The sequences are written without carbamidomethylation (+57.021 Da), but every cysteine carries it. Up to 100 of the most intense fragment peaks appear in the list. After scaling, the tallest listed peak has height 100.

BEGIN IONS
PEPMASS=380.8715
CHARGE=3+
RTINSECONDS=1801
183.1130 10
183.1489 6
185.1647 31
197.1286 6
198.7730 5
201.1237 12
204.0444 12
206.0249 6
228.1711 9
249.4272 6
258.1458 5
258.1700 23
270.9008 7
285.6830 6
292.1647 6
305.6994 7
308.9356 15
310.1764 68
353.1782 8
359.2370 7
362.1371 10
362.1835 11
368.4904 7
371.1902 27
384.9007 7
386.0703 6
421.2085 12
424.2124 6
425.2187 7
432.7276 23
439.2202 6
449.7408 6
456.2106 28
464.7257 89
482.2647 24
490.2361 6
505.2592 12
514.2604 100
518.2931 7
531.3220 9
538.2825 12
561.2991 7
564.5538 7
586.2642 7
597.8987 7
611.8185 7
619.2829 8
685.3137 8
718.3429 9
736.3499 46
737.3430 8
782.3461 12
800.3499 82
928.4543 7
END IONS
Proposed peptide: LVKDM(ox)VEYK
Assignment confidence: 99%
Error: +2.6 ppm | Explained intensity: 66% | Bond coverage: 6 of 8 | Precursor neutral mass: 1139.593 Da
Peak assignments: a2 (185.1647); int. VK (228.1711); y2-H2O (292.1647); y2 (310.1764); int. DM(ox)V (362.1371); y3-H2O (421.2085); y7-CH4SO++ (432.7276); y3 (439.2202); y7-NH3++ (456.2106); y7++ (464.7257); y8-CH4SO++ (482.2647); int. VKDM(ox) (490.2361); y8-H2O++ (505.2592); y8++ (514.2604); y4 (538.2825); y6-CH4SO (736.3499); y6-H2O (782.3461); y6 (800.3499); y7 (928.4543)

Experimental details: Origin (species): Homo sapiens. Recorded for this sample: material: cerebrospinal fluid microvesicles. Enzyme used for proteolysis: trypsin. Note that fragmentation was by HCD.